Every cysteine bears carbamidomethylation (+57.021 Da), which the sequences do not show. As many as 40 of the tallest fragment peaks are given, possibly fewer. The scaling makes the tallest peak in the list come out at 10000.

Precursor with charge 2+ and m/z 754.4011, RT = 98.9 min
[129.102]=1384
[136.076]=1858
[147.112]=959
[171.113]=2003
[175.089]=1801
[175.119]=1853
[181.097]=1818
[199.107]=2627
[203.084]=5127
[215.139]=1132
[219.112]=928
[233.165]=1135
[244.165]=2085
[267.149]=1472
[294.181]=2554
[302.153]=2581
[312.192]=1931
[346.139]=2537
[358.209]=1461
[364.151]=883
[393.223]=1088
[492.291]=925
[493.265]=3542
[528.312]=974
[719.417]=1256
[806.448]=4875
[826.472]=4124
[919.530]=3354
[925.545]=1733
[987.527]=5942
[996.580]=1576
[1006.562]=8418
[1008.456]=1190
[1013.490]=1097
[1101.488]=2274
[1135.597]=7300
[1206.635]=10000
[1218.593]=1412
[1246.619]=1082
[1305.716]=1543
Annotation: y11 (1206.635) | y9 (1006.562) | y10 (1135.597) | b2 (203.084) | y7 (806.448) | y8 (919.530) | b3 (302.153) | int. AV (171.113) | y1 (175.119) | a2 (175.089) | y12 (1305.716) | y6 (719.417) | y3 (393.223) | int. FA (219.112) | y4 (492.291)
Best match: MAVAESLSNLVFAR - 99%
Precursor error: +0.8 ppm | Intensity explained: 52% | Source protein: FGAR-AT PurM N-terminal-like domain-containing protein (g.47685, A0A1B6ERN0) | Position in protein: 176-189 | Order not fixed by the main ion series: M1-A2, N9-L10, F12-A13
Likely co-fragmented peptide: DTFFAVGLQGLNPK/2 at m/z 753.90, with y1 (147.112) | y2 (244.165) | y3 (358.209) | b3 (364.151) | y5 (528.312) | y8 (826.472) | y9 (925.545) | y10 (996.580)

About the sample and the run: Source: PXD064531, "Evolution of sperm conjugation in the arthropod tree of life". Sample details: organism: Cuerna striata; material: spermatostyles (pooled from several males); extract: SDS-PAGE gel slice, in-gel tryptic digest; fraction: gel slice 2. Digestion of the proteins employed trypsin. The mass spectrometer used for acquisition was Orbitrap Fusion Lumos.